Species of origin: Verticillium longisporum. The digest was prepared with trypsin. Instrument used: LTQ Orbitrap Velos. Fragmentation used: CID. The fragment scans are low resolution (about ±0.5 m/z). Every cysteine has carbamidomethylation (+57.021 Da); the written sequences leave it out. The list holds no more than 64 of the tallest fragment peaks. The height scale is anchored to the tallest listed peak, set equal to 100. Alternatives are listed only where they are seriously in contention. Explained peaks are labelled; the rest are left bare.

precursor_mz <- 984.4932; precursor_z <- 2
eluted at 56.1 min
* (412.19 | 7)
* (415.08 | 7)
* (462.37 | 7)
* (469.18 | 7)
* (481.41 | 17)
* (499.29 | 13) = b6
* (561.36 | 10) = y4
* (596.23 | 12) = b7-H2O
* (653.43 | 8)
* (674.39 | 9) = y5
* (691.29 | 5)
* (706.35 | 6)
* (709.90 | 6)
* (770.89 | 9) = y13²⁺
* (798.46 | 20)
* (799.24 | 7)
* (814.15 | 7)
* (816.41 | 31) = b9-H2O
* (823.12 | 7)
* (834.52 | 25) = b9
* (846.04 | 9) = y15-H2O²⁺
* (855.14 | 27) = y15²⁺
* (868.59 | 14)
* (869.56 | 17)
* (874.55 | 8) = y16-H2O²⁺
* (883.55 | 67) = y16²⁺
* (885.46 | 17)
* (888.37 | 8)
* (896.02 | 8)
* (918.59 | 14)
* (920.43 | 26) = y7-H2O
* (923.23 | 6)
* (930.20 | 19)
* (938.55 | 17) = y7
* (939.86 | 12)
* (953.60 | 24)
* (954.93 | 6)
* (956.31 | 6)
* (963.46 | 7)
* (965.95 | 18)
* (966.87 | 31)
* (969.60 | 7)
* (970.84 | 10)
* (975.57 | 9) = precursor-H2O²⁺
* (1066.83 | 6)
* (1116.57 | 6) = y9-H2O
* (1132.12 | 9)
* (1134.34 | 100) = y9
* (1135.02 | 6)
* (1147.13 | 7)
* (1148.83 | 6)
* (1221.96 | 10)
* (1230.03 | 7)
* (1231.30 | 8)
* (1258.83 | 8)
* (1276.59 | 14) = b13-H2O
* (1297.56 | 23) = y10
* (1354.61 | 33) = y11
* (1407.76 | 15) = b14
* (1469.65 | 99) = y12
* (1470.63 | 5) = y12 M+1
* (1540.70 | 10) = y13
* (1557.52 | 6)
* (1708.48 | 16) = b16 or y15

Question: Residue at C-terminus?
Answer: K = lysine.

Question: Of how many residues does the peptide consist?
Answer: 18 residues.

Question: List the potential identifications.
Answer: TTGPAADGYPVTYIWDIK, probability 99%

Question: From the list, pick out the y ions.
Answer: y4, y5, y7, y9, y10, y11, y12, y13, y15 and y16.

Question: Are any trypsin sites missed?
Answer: No site was missed.

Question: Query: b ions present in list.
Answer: b6, b9 and b14.

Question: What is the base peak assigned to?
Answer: m/z 1134.34, ion y9, the last 9 residues (PVTYIWDIK), charge 1+.